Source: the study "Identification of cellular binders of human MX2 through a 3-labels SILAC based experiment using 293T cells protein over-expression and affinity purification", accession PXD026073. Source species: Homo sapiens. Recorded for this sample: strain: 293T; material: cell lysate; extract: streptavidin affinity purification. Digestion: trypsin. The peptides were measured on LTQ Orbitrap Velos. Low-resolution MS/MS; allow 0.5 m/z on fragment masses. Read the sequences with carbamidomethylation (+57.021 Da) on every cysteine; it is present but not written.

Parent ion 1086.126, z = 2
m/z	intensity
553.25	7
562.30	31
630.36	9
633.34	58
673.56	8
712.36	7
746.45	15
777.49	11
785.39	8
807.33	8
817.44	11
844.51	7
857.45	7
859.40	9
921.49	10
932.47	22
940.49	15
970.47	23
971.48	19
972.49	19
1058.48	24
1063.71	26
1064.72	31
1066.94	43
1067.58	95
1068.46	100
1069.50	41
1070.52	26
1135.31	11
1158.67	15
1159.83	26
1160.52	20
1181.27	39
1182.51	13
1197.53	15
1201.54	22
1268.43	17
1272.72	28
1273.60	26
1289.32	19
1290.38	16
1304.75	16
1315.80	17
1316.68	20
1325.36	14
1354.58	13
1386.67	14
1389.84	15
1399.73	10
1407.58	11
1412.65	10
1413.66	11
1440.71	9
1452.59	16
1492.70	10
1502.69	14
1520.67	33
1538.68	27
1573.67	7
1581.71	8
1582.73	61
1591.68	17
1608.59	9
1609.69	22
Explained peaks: 562.30: y5, 633.34: y6, 746.45: y7, 817.44: y8, 932.47: y9, 1158.67: y11, 1386.67: y13, 1582.73: y15, 785.39: b8, 1354.58: b13, 1538.68: b15, 1609.69: b16, 1407.58: b14-18, 1520.67: b15-18, 1591.68: b16-18, 1581.71: a16
Candidate peptides:
1. SISTSLPVLDLIDAIAPNAVR[Label:13C(6)] | probable
PTMs: a heavy SILAC label on R21
Matched intensity: 27%
From protein: Plastin-1 (PLS1, Q14651)